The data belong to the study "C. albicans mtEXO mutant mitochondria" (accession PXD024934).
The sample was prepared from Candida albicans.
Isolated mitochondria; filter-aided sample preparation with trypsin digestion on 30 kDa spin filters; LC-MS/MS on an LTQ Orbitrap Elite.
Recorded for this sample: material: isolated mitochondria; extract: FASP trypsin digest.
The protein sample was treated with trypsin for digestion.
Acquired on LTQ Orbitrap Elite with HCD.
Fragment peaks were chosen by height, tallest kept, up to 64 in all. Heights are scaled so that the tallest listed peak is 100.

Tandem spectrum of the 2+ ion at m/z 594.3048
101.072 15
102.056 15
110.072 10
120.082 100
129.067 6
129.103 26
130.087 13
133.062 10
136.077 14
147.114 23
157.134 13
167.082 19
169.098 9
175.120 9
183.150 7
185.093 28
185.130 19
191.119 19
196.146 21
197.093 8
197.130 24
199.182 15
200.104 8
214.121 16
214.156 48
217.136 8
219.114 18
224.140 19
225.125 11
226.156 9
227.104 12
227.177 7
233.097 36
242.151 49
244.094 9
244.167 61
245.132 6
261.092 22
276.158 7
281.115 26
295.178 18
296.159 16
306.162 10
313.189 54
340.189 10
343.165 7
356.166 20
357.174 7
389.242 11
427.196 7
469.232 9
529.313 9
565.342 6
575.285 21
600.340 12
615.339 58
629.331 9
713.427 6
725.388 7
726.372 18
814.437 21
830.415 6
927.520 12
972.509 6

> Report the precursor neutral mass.
Subtract 1.00728 from the m/z and multiply the result by 2: 1186.595 Da.

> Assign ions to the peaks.
m/z 147.114: y1 +K
m/z 276.158: y2 +E
m/z 389.242: y3 +L
m/z 615.339: y5 +PE
m/z 814.437: y7 +AQ
m/z 927.520: y8 +L
m/z 261.092: b2 +EM
m/z 129.103: y1-18
m/z 130.087: y1-17
m/z 725.388: y6-18
m/z 726.372: y6-17
m/z 356.166: b3-18
m/z 102.056: a1
m/z 233.097: a2
m/z 313.189: int LAQ
m/z 340.189: int PEL
m/z 469.232: int PELE
m/z 101.072: imm. Q

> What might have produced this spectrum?
EMLAQPELEK
Confidence in the match: firm